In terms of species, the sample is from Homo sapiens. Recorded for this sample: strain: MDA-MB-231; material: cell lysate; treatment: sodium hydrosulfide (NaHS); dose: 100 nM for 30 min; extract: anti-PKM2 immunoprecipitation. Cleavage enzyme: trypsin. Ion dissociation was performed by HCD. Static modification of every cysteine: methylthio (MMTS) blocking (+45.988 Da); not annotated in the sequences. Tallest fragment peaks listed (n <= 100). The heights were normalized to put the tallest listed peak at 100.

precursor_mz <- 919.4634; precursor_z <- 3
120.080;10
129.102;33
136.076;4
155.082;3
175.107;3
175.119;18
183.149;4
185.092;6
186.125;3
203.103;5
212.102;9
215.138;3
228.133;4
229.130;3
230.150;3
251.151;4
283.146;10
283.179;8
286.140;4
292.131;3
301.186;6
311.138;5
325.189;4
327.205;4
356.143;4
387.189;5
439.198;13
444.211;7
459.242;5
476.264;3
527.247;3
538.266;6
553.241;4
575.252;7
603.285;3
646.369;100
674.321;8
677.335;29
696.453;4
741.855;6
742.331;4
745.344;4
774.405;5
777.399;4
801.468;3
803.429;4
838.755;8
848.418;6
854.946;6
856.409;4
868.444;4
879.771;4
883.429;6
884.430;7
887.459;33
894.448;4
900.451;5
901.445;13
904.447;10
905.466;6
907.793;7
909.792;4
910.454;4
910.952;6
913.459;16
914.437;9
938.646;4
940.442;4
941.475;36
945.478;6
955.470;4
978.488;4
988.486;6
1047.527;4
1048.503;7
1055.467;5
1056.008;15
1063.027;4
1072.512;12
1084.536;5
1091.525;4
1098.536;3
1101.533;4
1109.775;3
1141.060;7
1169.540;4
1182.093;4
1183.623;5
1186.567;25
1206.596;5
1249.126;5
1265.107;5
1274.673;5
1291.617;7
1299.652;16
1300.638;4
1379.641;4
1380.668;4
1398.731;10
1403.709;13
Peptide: IENHEGVRRFDEILEASDGIMVAR
Confidence: highly likely, 90%
Mods: none
Formula: C117H190N36O39S
Mass error: -1.0 ppm
Matched intensity: 38%
Backbone bonds with an ion: 10 of 23
Protein match: Pyruvate kinase PKM (PKM, P14618)
Taxon: Homo sapiens
Precursor neutral mass: 2755.368 Da
Assignments: {"120.080": "imm(F)", "175.119": "y1", "215.138": "a2", "229.130": "y2-NH3", "286.140": "internal EGV", "459.242": "y4-NH3", "476.264": "y4", "646.369": "y6", "677.335": "b11++", "741.855": "b12++", "838.755": "y22+++", "848.418": "y8", "854.946": "b14++", "901.445": "y9-H2O", "910.454": "b15-H2O++", "910.952": "b15-NH3++", "913.459": "precursor-H2O+++", "1048.503": "y10", "1056.008": "b18++", "1084.536": "b19++", "1141.060": "b20++", "1206.596": "b21++", "1249.126": "y22-NH3++", "1274.673": "y12", "1291.617": "b23++", "1403.709": "y13"}